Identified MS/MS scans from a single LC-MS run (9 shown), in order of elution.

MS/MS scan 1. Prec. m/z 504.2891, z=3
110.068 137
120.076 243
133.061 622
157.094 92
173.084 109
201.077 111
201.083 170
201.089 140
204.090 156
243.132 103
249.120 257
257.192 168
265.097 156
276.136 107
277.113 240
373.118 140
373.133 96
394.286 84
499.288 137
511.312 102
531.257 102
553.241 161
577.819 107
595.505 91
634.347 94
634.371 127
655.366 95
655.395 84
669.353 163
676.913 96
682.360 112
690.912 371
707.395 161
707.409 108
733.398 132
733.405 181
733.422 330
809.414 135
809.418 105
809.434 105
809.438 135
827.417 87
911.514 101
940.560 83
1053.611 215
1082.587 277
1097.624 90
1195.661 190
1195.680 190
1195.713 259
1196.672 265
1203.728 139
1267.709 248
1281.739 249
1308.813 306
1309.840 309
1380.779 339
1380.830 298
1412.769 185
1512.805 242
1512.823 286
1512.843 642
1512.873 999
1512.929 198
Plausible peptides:
1) DKLTILRGCPGLPGA | fairly confident
Annotation:
1267.71 → b12
1053.61 → y11
634.37 → b12++
577.82 → b11++
1097.62 → b10
827.42 → y9

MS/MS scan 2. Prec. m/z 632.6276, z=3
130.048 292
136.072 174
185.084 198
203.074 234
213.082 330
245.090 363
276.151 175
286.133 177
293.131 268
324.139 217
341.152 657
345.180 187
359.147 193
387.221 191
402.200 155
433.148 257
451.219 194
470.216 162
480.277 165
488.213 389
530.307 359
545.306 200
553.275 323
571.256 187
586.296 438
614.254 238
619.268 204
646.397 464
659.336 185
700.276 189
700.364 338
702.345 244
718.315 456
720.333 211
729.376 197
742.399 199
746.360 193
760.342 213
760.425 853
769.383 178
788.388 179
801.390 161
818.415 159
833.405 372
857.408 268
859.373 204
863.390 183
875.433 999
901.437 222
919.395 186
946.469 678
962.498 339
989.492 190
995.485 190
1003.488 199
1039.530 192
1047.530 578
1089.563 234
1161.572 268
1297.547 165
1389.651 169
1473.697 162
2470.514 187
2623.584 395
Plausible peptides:
1) ETPDQFMTADETRNLQ | confident
Annotation:
875.43 → y7
760.43 → y6
946.47 → y8
341.15 → int(PDQ)
1047.53 → y9
718.32 → b6
833.41 → y14++
530.31 → y4
213.08 → b2-H2O
130.05 → y1-NH3
857.41 → y7-H2O
1161.57 → y10-NH3
619.27 → int(PDQFM)
742.40 → y6-H2O
700.28 → b6-H2O
571.26 → b5

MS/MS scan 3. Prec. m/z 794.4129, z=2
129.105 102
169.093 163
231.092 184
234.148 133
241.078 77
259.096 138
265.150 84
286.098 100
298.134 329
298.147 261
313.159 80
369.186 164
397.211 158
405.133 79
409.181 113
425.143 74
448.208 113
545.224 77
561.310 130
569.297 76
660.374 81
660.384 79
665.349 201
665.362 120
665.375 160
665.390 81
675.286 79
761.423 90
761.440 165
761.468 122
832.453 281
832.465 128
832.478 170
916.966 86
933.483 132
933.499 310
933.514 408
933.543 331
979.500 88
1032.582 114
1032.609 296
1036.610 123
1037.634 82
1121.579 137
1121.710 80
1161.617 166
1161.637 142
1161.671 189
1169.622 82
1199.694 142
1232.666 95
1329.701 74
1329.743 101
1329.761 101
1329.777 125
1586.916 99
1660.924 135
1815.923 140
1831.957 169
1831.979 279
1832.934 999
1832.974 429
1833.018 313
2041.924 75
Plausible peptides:
1) EEPAEVTATVLASRD | confident
Annotation:
933.50 → y9
832.45 → y8
298.15 → int(EPA)
665.35 → y13++
231.09 → a2
1161.62 → y11
397.21 → int(PAEV)
259.10 → b2
561.31 → y5
1032.58 → y10
448.21 → y4
409.18 → b4-H2O
1232.67 → y12
761.42 → y7
660.37 → y6
241.08 → b2-H2O
569.30 → int(PAEVTA)
1329.70 → y13

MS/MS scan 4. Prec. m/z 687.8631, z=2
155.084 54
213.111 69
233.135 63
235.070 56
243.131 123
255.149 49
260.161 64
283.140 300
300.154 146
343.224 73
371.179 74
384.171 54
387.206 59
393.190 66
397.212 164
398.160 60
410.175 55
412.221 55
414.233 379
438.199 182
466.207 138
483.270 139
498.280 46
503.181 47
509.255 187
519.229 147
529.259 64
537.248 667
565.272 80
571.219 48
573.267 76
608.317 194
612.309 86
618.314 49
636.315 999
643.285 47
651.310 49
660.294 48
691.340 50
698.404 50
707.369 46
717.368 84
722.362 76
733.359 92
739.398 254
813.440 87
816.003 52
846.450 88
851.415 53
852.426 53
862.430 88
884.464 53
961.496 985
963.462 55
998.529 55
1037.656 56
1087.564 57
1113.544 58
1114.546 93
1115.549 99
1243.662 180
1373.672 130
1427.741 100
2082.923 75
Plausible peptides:
1) VGGDHAVPLDPGQL | confident
Annotation:
636.32 → b7
961.50 → b10
537.25 → b6
414.23 → y4
283.14 → int(PGQ)
739.40 → y7
608.32 → a7
509.26 → a6
397.21 → y4-NH3
519.23 → b6-H2O
300.15 → y3-NH3
466.21 → b5
243.13 → y2-NH3
1115.55 → b12
733.36 → b8
846.45 → b9
722.36 → y7-NH3
260.16 → y2
529.26 → y5
1087.56 → a12
155.08 → int(PG)
618.31 → b7-H2O

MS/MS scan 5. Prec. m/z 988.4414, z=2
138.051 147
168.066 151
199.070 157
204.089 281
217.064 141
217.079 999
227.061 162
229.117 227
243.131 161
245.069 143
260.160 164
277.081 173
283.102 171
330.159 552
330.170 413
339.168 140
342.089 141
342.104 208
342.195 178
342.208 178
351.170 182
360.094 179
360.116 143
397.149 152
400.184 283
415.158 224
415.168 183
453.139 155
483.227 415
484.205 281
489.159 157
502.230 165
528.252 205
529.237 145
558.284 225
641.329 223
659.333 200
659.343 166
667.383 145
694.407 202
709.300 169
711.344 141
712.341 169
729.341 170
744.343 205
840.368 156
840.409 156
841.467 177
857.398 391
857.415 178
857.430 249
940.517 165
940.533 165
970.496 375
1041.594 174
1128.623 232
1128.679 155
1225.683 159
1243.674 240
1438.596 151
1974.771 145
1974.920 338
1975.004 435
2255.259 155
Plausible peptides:
1) EDDEDEDSTVFDIKYR | confident
Annotation:
217.08 → a2
857.40 → y14-H2O++
1243.67 → y10
1128.62 → y9
744.34 → y12++
694.41 → y5
360.09 → b3
841.47 → y6
1041.59 → y8
940.53 → y7
227.06 → b2-H2O
1225.68 → y10-H2O
489.16 → b4
245.07 → b2
342.09 → b3-H2O

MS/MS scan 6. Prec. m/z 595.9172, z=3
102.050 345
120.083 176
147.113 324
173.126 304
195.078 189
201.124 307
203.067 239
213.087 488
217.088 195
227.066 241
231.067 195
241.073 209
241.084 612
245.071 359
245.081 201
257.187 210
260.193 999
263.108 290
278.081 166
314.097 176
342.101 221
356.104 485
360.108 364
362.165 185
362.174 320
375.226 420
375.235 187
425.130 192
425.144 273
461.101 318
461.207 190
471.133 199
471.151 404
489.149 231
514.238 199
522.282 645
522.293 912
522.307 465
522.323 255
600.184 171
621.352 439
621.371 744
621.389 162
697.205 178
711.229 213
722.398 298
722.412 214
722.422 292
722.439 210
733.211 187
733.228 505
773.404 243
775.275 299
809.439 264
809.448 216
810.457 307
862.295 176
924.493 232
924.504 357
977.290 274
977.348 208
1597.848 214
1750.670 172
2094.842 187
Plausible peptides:
1) EEDDEDEDSTVFDIK | confident
Annotation:
260.19 → y2
522.29 → y4
241.08 → b2-H2O
356.10 → b3-H2O
621.35 → y5
375.23 → y3
360.11 → int(EDD)
147.11 → y1
362.17 → int(VFD)
977.29 → b8
809.44 → y7
489.15 → b4
722.41 → y6
471.13 → b4-H2O
733.21 → b6
120.08 → Imm-F
600.18 → b5-H2O

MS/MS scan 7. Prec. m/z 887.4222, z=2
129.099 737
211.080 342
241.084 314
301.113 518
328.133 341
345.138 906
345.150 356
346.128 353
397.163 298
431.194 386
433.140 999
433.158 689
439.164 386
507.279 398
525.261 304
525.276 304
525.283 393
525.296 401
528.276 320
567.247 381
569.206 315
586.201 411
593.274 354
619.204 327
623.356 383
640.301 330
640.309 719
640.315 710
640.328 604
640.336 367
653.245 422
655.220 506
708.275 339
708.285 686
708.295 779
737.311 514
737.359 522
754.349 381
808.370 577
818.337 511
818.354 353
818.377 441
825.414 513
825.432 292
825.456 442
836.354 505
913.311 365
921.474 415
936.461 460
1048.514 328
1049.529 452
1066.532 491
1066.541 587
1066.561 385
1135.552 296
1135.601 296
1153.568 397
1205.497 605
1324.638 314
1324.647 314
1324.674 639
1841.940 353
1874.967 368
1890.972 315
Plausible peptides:
1) [-17.0265]-QWKVDNALQSGNSQES | confident
Annotation:
345.14 → y3-H2O
640.31 → b5
433.16 → y4-NH3
808.37 → b7-NH3
301.11 → int(DNA)
737.31 → b6-NH3
825.41 → b7
818.34 → y8-H2O
836.35 → y8
1066.53 → b9
1049.53 → b9-NH3
921.47 → b8-NH3
507.28 → b4-H2O
1153.57 → b10
525.28 → b4
754.35 → b6
346.13 → y3-NH3
708.28 → y7
1048.51 → b9-H2O
1324.64 → b12
525.26 → b9-NH3++
1135.55 → b10-H2O

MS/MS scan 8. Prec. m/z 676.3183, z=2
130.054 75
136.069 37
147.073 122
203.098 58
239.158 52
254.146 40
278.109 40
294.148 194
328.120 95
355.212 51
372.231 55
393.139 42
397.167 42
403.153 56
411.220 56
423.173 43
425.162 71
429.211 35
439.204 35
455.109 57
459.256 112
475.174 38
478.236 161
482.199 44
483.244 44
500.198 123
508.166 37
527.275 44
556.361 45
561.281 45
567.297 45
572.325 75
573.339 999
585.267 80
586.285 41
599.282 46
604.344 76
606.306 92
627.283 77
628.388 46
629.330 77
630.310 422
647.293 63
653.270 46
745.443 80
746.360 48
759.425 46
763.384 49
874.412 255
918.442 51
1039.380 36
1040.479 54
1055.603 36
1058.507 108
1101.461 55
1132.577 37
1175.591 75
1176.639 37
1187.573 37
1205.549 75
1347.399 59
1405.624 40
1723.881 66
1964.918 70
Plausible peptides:
1) FPDDTAVQPSFQ | fairly confident
Annotation:
874.41 → b8
294.15 → y2
478.24 → y4
500.20 → int(PDDTA)
147.07 → y1
1058.51 → b10
328.12 → int(PDD)
606.31 → y5
1205.55 → b11
130.05 → y1-NH3
647.29 → b6
403.15 → int(DDTA)
1040.48 → b10-H2O
746.36 → b7
599.28 → int(PDDTAV)
475.17 → b4
1187.57 → b11-H2O

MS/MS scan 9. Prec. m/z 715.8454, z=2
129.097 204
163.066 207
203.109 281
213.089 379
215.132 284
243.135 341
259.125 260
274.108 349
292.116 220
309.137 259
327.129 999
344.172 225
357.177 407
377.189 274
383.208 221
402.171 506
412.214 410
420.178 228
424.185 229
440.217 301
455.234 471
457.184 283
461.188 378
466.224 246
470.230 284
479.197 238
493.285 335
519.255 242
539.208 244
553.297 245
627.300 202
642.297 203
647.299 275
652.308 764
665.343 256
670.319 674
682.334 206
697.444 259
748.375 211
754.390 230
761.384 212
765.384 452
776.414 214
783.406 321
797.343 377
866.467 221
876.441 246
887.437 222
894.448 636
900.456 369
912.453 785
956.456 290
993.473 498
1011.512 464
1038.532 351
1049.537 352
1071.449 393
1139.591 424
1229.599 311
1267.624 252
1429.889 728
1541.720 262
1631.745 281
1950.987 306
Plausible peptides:
1) ETPDNILEVQESG | confident
Annotation:
912.45 → b8
652.31 → b6-H2O
670.32 → b6
894.45 → b8-H2O
402.17 → y4-H2O
993.47 → b9-H2O
1011.51 → b9
765.38 → b7-H2O
1139.59 → b10
213.09 → b2-H2O
274.11 → y3-H2O
783.41 → b7
440.22 → int(PDNI)
203.11 → a2
539.21 → b5-H2O
519.26 → y5
420.18 → y4
292.12 → y3
761.38 → y7

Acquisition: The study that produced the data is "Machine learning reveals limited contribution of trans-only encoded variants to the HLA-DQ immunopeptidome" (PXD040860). organism=Homo sapiens. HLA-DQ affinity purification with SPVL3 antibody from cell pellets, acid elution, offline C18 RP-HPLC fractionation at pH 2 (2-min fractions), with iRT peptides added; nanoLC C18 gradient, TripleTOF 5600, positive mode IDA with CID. Recorded for this sample: run type: fraction series; strain: IHW09075; material: HLA-homozygous B lymphoblastoid cells; medium: RPMI with 15% fetal bovine serum and sodium pyruvate; extract: HLA-DQ-bound peptides (SPVL3 antibody affinity eluate); fraction: RP-HPLC fraction 20. No protease digestion was performed before the peptides were measured. Data were collected on TripleTOF 5600.